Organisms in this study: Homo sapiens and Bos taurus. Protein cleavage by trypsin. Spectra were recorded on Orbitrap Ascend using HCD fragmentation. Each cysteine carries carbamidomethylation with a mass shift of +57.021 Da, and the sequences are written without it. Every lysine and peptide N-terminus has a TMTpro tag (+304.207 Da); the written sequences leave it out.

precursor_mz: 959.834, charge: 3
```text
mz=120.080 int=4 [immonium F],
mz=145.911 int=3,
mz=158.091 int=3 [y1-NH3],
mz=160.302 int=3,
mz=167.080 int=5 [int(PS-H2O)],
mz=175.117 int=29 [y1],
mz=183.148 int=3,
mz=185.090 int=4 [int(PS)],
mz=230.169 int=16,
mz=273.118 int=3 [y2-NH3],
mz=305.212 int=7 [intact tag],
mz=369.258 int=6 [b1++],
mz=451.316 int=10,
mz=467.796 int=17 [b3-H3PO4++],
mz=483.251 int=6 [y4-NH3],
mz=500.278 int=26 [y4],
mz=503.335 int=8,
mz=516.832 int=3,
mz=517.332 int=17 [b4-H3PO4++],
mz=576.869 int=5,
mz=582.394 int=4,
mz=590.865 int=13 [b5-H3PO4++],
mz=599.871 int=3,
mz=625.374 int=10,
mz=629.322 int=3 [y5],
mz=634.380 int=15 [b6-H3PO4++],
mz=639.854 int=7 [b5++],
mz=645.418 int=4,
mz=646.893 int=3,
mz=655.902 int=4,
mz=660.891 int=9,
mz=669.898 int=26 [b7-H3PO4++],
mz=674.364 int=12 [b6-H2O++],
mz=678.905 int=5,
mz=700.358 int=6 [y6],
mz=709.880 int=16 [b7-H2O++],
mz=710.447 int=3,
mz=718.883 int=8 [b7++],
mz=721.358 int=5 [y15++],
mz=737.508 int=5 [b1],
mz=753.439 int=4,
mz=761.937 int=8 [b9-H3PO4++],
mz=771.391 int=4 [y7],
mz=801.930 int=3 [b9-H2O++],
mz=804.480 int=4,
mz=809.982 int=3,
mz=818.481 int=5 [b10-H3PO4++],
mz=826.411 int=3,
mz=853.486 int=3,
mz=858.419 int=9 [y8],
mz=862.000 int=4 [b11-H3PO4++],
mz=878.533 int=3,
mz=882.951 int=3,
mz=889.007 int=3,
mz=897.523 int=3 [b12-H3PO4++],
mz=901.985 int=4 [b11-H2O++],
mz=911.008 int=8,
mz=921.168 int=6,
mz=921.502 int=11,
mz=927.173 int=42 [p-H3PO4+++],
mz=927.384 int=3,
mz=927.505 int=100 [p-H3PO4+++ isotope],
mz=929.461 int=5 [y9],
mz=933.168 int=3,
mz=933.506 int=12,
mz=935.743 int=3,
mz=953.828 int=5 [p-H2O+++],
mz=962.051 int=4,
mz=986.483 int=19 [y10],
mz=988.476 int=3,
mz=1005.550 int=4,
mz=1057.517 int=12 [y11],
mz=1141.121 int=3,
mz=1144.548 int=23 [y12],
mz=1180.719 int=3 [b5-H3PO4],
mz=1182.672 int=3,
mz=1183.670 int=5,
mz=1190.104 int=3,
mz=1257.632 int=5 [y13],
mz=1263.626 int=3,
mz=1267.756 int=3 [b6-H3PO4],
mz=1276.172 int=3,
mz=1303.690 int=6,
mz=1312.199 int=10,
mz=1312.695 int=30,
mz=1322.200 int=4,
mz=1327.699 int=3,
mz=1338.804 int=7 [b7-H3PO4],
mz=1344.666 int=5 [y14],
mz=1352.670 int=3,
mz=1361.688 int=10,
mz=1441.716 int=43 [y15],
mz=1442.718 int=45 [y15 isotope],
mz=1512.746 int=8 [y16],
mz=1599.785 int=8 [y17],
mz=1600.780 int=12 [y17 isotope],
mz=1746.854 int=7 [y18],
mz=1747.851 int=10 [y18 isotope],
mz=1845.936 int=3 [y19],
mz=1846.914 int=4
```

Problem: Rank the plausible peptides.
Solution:
#1 KQS(ph)VFSAPSLSAGASAAEPLDR | 99%

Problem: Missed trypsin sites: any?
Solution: Yes, 1: after K1.

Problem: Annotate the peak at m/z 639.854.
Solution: m/z 639.854 is b5++: the first 5 residues (KQSVF), charge 2+.

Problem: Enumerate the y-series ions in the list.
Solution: y1, y4, y5, y6, y7, y8, y9, y10, y11, y12, y13, y14, y15, y16, y17, y18 and y19.

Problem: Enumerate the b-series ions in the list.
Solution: b1, b5 and b7.